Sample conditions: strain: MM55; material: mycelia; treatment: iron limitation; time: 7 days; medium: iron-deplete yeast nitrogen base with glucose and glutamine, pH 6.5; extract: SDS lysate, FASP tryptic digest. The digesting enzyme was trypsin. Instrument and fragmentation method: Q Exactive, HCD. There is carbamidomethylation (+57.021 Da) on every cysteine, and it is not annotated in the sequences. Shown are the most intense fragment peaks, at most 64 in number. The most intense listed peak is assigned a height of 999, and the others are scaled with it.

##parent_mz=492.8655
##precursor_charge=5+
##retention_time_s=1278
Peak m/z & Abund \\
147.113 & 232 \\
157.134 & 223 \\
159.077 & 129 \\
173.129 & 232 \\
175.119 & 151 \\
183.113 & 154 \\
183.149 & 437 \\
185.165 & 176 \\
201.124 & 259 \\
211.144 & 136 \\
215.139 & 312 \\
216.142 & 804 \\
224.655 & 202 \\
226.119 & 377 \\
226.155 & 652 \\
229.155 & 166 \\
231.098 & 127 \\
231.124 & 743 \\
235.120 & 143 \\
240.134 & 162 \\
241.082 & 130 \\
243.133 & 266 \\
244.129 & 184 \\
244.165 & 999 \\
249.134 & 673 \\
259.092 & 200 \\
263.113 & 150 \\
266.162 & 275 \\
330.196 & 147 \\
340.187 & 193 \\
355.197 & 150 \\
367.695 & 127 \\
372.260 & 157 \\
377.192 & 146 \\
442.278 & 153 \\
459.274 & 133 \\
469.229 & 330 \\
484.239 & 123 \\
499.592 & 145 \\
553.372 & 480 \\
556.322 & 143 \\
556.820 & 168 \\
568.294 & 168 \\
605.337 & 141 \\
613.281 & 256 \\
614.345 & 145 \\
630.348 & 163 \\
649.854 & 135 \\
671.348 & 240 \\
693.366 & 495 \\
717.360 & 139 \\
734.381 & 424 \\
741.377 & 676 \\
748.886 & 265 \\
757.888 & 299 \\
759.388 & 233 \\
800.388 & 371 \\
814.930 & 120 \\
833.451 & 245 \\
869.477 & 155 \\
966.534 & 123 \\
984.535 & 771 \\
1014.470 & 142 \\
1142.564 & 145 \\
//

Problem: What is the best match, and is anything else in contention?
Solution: KHPIEEVLESADKPKEEEKPK
Estimated confidence: 0.99

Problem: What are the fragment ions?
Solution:
* 147.113 = y(1)
* 244.165 = y(2)
* 372.260 = y(3)
* 630.348 = y(5)
* 759.388 = y(6)
* 984.535 = y(8)
* 556.820 = y(9)^2+
* 649.854 = y(11)^2+
* 693.366 = y(12)^2+
* 757.888 = y(13)^2+
* 266.162 = b(2)
* 605.337 = b(5)
* 734.381 = b(6)
* 367.695 = b(6)^2+
* 833.451 = b(7)
* 226.155 = y(2)-H2O
* 741.377 = y(6)-H2O
* 869.477 = y(7)-H2O
* 966.534 = y(8)-H2O
* 748.886 = y(13)-H2O^2+
* 249.134 = b(2)-NH3
* 459.274 = b(4)-NH3
* 717.360 = b(6)-NH3
* 159.077 = int(SA)
* 183.149 = int(PI-CO)
* 211.144 = int(PI)
* 215.139 = int(IE-CO)
* 231.098 = int(EE-CO)
* 235.120 = int(HP)
* 241.082 = int(EE-H2O)
* 243.133 = int(IE)
* 244.129 = int(DK)
* 259.092 = int(EE)
* 340.187 = int(PIE)
* 355.197 = int(PKE)
* 469.229 = int(PIEE)
* 484.239 = int(PKEE)
* 568.294 = int(PIEEV)
* 613.281 = int(PKEEE)

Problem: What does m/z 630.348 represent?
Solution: The peak at m/z 630.348 is assigned to y(5), which represents the last 5 residues (EEKPK), charge 1+.

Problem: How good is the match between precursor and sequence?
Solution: The mass error is +0.1 ppm, as the calculated m/z is 492.8654.

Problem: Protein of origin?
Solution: Calnexin (MMYC01_207645, A0A175VV02), residues 440 to 460.

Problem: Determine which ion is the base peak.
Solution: m/z 244.165 represents y(2), namely the last 2 residues (PK), charge 1+.